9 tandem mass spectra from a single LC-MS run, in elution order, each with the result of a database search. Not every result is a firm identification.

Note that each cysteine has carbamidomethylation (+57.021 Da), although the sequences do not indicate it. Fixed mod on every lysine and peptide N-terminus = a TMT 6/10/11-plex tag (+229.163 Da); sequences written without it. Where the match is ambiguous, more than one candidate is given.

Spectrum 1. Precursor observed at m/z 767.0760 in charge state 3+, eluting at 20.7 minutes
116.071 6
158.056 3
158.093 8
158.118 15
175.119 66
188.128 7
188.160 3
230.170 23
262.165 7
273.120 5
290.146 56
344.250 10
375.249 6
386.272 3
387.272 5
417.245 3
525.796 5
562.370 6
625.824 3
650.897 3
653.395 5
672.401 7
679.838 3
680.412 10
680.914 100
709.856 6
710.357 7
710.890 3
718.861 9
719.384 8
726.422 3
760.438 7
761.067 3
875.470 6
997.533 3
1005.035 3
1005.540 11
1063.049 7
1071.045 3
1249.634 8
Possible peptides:
#1 RGQVYATEDKTSVDDR at M+1 - 85%
Matched peaks:
y1-NH3 158.093
y1 175.119
intact tag 230.170
y2-NH3 273.120
y2 290.146
b1 386.272
b5++ 417.245
b4-NH3 653.395
precursor-NH3+++ 761.067
b14++ 1005.035
b14++ 13C 1005.540
b9 1249.634

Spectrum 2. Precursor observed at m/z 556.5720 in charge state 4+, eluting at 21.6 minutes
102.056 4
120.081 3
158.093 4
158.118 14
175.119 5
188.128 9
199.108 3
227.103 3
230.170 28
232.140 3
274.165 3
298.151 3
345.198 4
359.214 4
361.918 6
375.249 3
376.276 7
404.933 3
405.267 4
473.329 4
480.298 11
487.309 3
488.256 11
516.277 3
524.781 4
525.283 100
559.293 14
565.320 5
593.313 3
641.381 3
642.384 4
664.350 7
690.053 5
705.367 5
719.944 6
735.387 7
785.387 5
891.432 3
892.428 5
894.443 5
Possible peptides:
#1 EEAPEPEEKPRPK - 99%
Matched peaks:
E immonium 102.056
intact tag 230.170
b1 359.214
y5+++ 361.918
y1 376.276
y6+++ 404.933
y6+++ 13C 405.267
y2 473.329
y8+++ 480.298
b2 488.256
b3 559.293
y8++ 719.944
b5 785.387

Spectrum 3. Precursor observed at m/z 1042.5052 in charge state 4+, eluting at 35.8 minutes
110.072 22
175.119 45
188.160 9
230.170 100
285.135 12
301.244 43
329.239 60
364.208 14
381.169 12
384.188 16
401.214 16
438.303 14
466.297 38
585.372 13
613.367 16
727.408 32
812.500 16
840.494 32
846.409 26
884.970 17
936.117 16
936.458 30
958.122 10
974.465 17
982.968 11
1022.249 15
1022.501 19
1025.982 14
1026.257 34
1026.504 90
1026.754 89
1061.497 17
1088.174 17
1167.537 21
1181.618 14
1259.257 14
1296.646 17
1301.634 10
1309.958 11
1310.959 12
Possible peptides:
#1 VHFNLPEDDKDM[Oxidation]EASSGSGAANTSQTRPNSFPER at M+1 - 90%
Matched peaks:
H immonium 110.072
y1 175.119
intact tag 230.170
internal HF 285.135
a1 301.244
b1 329.239
b4++ 364.208
y3-NH3 384.188
y3 401.214
a2 438.303
b2 466.297
a3 585.372
b3 613.367
b4 727.408
a5 812.500
b5 840.494
y7 846.409
b11++ 884.970
y20++ 1025.982
precursor-CH4SO++++ 1026.257
precursor-CH4SO++++ 13C 1026.504
precursor-CH4SO++++ 13C2 1026.754
y21++ 1061.497
b8 1181.618
b9 1296.646
y11-NH3 1301.634

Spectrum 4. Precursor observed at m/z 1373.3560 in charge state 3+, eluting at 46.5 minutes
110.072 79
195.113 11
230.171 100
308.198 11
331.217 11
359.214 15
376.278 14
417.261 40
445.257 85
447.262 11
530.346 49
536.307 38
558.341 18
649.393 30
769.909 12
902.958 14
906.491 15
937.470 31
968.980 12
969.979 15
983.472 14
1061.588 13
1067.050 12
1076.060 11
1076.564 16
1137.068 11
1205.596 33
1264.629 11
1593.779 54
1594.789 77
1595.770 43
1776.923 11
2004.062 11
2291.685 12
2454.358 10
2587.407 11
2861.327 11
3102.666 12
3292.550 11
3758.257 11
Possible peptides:
#1 ESEKEN[Deamidated]YLSEHCPPLHIPGSMSEVQELCK at M+2 - 60%
#2 ESEKENYLSEHCPPLHIPGSMSEVQELCK at M+3 - 30%
Matched peaks (top candidate):
H immonium 110.072
intact tag 230.171
internal PPL 308.198
a1 331.217
b1 359.214
y1 376.278
internal PPLH 445.257
y2 536.307
internal PPLHI 558.341
y3 649.393
y5 906.491
b12++ 983.472
b5 1061.588
y17-H2O++ 1067.050
y17++ 1076.060
y17++ 13C 1076.564
b15++ 1137.068
b16++ 1205.596
y12 1593.779
y12 13C 1594.789

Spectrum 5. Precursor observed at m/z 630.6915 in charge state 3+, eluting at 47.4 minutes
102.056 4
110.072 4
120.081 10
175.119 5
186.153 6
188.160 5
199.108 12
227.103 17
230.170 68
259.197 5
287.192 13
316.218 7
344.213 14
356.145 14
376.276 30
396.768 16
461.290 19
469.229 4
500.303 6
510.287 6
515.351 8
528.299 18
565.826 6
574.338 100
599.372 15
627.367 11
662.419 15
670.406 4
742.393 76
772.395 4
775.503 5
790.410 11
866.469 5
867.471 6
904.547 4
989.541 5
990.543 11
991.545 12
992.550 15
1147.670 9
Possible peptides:
#1 GGPSVDPEELFRK at M+1 - 99%
Matched peaks:
E immonium 102.056
F immonium 120.081
internal PE-CO 199.108
internal PE 227.103
intact tag 230.170
a1 259.197
b1 287.192
a2 316.218
b2 344.213
internal PEE 356.145
y1 376.276
y4++ 396.768
y5++ 461.290
internal PEEL 469.229
a4 500.303
b4-H2O 510.287
y2-NH3 515.351
b4 528.299
y7-NH3++ 565.826
y7++ 574.338
a5 599.372
b5 627.367
y3-NH3 662.419
b6 742.393
internal PEELFR 772.395
y4-NH3 775.503
y5-NH3 904.547
y7 1147.670

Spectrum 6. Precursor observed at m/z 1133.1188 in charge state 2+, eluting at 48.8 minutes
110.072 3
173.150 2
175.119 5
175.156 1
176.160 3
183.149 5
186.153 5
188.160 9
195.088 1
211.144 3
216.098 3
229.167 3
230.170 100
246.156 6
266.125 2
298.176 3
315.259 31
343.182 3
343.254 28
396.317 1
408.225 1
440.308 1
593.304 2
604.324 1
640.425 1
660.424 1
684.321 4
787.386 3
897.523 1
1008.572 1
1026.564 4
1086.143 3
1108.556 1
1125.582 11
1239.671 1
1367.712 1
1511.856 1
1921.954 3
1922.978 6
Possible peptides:
#1 IPLSQEEIPLQGHAFEAR at M+1 - 99%
Matched peaks:
H immonium 110.072
y1 175.119
intact tag 230.170
y2 246.156
internal GHA 266.125
internal PLS 298.176
a1 315.259
b1 343.254
b2 440.308
y5 593.304
internal PLQGHA 604.324
b4 640.425
internal PLSQEE 684.321
y7 787.386
b6 897.523
b7 1026.564
y10-NH3 1108.556
y10 1125.582
y12 1367.712

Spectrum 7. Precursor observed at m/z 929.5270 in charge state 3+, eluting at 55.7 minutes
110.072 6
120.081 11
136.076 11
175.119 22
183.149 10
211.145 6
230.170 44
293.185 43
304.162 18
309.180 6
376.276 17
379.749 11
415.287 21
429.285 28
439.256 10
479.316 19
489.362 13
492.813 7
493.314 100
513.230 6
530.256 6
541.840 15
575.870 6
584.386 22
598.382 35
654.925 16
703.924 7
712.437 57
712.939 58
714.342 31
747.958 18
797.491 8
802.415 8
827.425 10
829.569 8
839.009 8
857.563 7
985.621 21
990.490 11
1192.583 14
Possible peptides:
#1 NKGVQPLLDAVTTYLPSPEER at M+1 - 99%
Matched peaks:
Y immonium 136.076
y1 175.119
internal PL-CO 183.149
internal PL 211.145
intact tag 230.170
y2 304.162
b3++ 379.749
internal KG 415.287
b4++ 429.285
internal PLLD 439.256
b5++ 493.314
y4-NH3 513.230
y4 530.256
b6++ 541.840
b7++ 598.382
b8++ 654.925
b9-NH3++ 703.924
b9++ 712.437
b9++ 13C 712.939
y6 714.342
b10++ 747.958
b11++ 797.491
y7 827.425
a4 829.569
b12-H2O++ 839.009
b4 857.563
b5 985.621
y8 990.490
y10 1192.583

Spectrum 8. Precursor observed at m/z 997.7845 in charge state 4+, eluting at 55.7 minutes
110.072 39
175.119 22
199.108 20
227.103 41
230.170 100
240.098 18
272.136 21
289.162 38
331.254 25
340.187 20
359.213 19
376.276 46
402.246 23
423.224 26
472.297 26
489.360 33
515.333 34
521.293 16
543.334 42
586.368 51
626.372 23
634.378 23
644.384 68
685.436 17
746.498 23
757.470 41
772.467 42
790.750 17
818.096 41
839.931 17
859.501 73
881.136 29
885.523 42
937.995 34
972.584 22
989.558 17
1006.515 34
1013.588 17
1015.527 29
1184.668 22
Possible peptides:
#1 ELATLQQQSPEHSLTHPELTVAVEM[Oxidation]LSSVALINR at M+1 - 85%
#2 ELATLQQQSPEHSLTHP[Oxidation]ELTVAVEMLSSVALINR at M+1 - 10%
Matched peaks (top candidate):
H immonium 110.072
y1 175.119
internal PE-CO 199.108
internal PE 227.103
intact tag 230.170
y2-NH3 272.136
y2 289.162
internal PEL 340.187
b1 359.213
y3 402.246
b2 472.297
y4 515.333
b3 543.334
y5 586.368
b4-H2O 626.372
b4 644.384
y6 685.436
b5 757.470
y7 772.467
b13++ 839.931
y8 859.501
b6 885.523
b15-H2O++ 937.995
y9 972.584
b16-H2O++ 1006.515
b7 1013.588
b16++ 1015.527
y11-CH4SO 1184.668

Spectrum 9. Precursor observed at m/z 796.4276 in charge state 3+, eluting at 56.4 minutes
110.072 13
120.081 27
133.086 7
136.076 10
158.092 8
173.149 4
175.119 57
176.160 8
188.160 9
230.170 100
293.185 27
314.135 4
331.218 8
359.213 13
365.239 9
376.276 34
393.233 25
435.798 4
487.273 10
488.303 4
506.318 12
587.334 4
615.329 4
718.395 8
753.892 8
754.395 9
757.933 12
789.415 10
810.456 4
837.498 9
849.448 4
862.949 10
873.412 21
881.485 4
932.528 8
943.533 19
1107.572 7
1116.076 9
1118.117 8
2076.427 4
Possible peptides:
#1 EQQE[Methyl]DFKEAFLLFDR - 75%
#2 EQQED[Methyl]FKEAFLLFDR - 15%
Matched peaks (top candidate):
F immonium 120.081
y1-NH3 158.092
y1 175.119
intact tag 230.170
a1 331.218
b1 359.213
b2 487.273
a3 587.334
b3 615.329
b8++ 753.892
b8++ 13C 754.395
y10++ 757.933
b9++ 789.415
y6 810.456
b10++ 862.949
b5 873.412
y7 881.485

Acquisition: Source organism: Mus musculus. Conditions of this sample: strain: C57BL/6 background; material: tibialis anterior muscle; health: mixed: healthy and Duchenne muscular dystrophy models; time: 16 weeks of age; multiplexed genotypes: wild type, mdx, mdx52 (3 mice each); fraction: IEF fraction 66. Digestion of the proteins employed trypsin. Instrument = Q Exactive; fragmentation = HCD.